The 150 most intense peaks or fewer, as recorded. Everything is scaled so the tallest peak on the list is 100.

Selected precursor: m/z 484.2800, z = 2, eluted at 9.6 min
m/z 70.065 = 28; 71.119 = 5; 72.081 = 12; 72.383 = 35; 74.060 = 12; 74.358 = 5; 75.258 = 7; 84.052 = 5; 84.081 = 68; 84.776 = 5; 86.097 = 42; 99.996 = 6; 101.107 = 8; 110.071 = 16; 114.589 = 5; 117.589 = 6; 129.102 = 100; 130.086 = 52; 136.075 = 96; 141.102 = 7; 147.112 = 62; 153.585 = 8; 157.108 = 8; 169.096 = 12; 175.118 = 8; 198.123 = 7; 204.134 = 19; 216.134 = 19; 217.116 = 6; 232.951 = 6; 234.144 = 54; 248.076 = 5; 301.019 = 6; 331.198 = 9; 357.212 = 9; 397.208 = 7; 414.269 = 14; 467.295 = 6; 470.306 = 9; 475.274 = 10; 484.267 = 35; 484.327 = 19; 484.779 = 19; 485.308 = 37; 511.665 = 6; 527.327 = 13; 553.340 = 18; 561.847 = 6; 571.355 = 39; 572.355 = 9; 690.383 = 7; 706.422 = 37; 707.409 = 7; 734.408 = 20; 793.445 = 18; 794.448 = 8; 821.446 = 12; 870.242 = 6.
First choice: RIVTTYSK
Match confidence: confident, 98%
Formula: C43H74N12O13 | Mass error: -4.5 ppm | Explained intensity: 64% | Cleavages seen: 4 of 7 | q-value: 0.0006 | From protein: Glutamine-dependent NAD(+) synthetase (nadE, A0A0K2G9R3) | Protein's organism: Nitrospira moscoviensis | Residues whose order the peaks leave open: R1-T4
Fragment matches: y1 at 147.112, y2 at 234.144, y3 at 397.208, b4 at 470.306, b5 at 571.355, b6 at 734.408, b7 at 821.446, y1-H2O at 129.102, y1-NH3 at 130.086, y2-H2O at 216.134, y2-NH3 at 217.116, y7-H2O at 793.445, b5-H2O at 553.340, a6 at 706.422, precursor-H2O²⁺ at 475.274, imm. V at 72.081, imm. T at 74.060, imm. K-NH3 at 84.081, imm. L/I at 86.097, imm. K at 101.107, imm. Y at 136.075, b5 isotope at 572.355, y7-H2O isotope at 794.448

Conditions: Species sampled: Nitrospira moscoviensis. Sample conditions: run type: fraction series; strain: M-1; genome: NZ_CP011801.1; material: cells; medium: NOB mineral salts medium with nitrite; setting: membrane bioreactor, steady state; extract: soluble protein fraction, high pH reversed-phase fractionated; fraction: high pH fraction 3. Digestion protease: trypsin. Data were collected on Q Exactive.